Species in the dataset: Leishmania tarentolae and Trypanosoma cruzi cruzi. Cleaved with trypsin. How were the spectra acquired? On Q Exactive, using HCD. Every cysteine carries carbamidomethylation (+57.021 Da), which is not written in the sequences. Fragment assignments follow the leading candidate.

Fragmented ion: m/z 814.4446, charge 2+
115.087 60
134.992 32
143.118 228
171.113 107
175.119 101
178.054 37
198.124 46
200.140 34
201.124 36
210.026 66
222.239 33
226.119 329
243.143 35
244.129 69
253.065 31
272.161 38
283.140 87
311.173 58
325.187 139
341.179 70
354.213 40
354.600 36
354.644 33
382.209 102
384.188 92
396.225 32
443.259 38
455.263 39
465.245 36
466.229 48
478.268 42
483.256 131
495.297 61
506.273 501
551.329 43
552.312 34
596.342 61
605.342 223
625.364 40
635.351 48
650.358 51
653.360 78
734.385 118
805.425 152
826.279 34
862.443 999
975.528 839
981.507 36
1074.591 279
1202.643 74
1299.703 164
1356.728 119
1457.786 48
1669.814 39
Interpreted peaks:
143.118 → a2
171.113 → b2
175.119 → y1
198.124 → internal PQ-CO
226.119 → internal PQ
272.161 → b3
283.140 → internal GPQ
311.173 → b4-H2O
325.187 → internal PQV
382.209 → internal GPQV
384.188 → internal TGPQ
506.273 → y4
605.342 → y5
625.364 → a7
635.351 → b7-H2O
650.358 → y12++
653.360 → b7
734.385 → y6
805.425 → y7
862.443 → y8
975.528 → y9
1074.591 → y10
1299.703 → y12
1356.728 → y13
1457.786 → y14
First choice: GITGPQVLGAEVPSFR - 0.99
PTMs: none | Formula: C73H118N20O22 | Monoisotopic mass: 1626.8730 Da | Precursor error: +1.0 ppm | Intensity explained: 79% | Bonds covered: 11 of 15 | Protein: Complex 1 LYR protein domain-containing protein (LtaPh_3329400, A0A640KWZ1) | Residues: 16-31 | Residues whose order the peaks leave open: G1-I2, P5-Q6, P13-F15